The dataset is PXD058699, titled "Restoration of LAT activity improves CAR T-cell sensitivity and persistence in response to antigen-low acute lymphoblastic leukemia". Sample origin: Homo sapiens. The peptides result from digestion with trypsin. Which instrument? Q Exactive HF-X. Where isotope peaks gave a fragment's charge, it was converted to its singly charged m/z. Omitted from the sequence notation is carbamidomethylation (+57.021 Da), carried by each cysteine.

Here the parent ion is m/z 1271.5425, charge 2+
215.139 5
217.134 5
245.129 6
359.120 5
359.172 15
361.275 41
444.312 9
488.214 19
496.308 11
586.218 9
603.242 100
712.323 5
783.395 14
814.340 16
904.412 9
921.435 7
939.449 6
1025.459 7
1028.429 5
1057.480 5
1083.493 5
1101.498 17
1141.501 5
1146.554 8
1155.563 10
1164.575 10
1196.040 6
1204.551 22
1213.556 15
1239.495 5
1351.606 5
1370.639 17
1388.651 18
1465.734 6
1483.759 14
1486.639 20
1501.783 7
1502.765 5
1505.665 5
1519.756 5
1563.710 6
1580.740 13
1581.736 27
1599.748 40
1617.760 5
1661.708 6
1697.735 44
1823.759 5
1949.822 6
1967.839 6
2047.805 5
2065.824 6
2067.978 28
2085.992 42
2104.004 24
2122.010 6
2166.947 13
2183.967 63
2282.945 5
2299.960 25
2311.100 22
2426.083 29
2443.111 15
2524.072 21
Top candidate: EIPFNEDPNPNTHSS(ph)GPST(ph)PLK(+4) [low, 50%]; EIPFNEDPNPNTHS(ph)SGPST(ph)PLK(+4) [very low, 30%]
Measured neutral mass: 2541.070 Da
Interpreted peaks, assuming the first: 215.14 is a2 | 359.12 is NED internal | 359.17 is PFN internal | 361.28 is y3 | 444.31 is y4-H3PO4 | 488.21 is PFNE internal | 603.24 is PFNED internal | 783.40 is y7 | 939.45 is y9-H3PO4 | 1028.43 is y18++ | 1101.50 is y20-H3PO4++ | 1388.65 is y13-H3PO4 | 1486.64 is y13 | 1505.67 is b13 | 1599.75 is y15-H3PO4 | 1661.71 is b15-H3PO4 | 1697.74 is y15 | 2282.95 is y20-NH3 | 2299.96 is y20